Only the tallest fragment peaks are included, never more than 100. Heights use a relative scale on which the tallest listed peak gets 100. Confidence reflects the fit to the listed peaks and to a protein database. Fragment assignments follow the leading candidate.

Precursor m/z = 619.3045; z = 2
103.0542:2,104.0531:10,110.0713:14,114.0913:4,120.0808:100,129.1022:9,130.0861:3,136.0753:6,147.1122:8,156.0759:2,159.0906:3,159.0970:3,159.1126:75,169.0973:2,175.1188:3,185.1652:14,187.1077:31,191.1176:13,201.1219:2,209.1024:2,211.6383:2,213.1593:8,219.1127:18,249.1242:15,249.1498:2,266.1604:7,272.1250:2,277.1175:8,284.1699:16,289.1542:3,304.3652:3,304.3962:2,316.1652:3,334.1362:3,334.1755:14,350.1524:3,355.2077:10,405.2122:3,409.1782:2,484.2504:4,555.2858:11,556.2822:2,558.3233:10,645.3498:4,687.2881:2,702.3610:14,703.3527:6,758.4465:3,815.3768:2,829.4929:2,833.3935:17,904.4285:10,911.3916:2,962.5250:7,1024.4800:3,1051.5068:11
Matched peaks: 147.1122 [y1 +K], 284.1699 [y2 +H], 355.2077 [y3 +A], 484.2504 [y4 +E], 555.2858 [y5 +A], 702.3610 [y6 +F], 833.3935 [y7 +M], 904.4285 [y8 +A], 1051.5068 [y9 +F], 187.1077 [b2 +SV], 334.1755 [b3 +F], 405.2122 [b4 +A], 129.1022 [y1-H2O], 130.0861 [y1-NH3], 266.1604 [y2-H2O], 815.3768 [y7-H2O], 169.0973 [b2-H2O], 316.1652 [b3-H2O], 159.1126 [a2], 191.1176 [internal FA-CO], 209.1024 [internal AH], 219.1127 [internal FA], 272.1250 [internal AEA], 350.1524 [internal FAM], 104.0531 [imm. M], 110.0713 [imm. H], 120.0808 [imm. F]
Candidates, best first:
1) SVFAMFAEAHK 99%
PTMs: none | Mass error: -1.4 ppm | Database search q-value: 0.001 | Residues whose order the peaks leave open: S1-V2

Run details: The sample is from Prorocentrum donghaiense. For digestion, trypsin was used. Data were collected with HCD fragmentation on Q Exactive HF.